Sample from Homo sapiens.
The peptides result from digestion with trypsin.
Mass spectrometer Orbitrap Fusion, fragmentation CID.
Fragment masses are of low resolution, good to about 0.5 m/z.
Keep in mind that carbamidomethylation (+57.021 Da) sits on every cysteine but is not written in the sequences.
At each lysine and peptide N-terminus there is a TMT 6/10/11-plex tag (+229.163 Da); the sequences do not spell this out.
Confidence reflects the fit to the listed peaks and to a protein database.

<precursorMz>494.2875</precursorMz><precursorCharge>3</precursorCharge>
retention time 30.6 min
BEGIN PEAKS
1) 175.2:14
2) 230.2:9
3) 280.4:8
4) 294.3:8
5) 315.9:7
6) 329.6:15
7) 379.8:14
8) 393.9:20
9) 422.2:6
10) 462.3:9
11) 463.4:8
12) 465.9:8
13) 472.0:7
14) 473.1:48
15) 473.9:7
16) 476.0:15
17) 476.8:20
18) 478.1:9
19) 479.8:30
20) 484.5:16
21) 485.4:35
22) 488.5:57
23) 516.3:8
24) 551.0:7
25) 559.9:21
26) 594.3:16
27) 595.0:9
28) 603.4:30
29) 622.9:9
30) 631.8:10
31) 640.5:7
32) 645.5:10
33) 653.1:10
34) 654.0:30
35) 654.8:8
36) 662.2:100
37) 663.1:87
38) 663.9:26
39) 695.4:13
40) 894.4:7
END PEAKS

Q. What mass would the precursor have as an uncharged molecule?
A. It comes to 1479.841 Da, via (m/z − 1.00728) × 3.

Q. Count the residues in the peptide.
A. 10 residues in total.

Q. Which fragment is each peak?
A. 175.2 -> y1 +R; 695.4 -> y7; 894.4 -> y9 +AQ; 294.3 -> b1++ +K; 329.6 -> b2++ +A; 393.9 -> b3++ +Q; 422.2 -> b4++ +G; 465.9 -> b5++ +S; 516.3 -> b6++ +T; 559.9 -> b7++ +S; 603.4 -> b8++ +S; 654.0 -> b9++ +T; 640.5 -> b2-H2O; 551.0 -> b7-H2O++; 488.5 -> precursor-H2O+++

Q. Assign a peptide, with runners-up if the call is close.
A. KAQGSTSSTR
Chance of being right: 0.99
Other possibilities: none

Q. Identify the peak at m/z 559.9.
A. That's b7++ at m/z 559.9, in other words the first 7 residues (KAQGSTS), charge 2+.

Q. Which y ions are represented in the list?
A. y1, y7 and y9.

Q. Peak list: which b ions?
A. b1, b2, b3, b4, b5, b6, b7, b8 and b9.

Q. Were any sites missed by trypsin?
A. The chain stayed uncut after K1, which makes 1.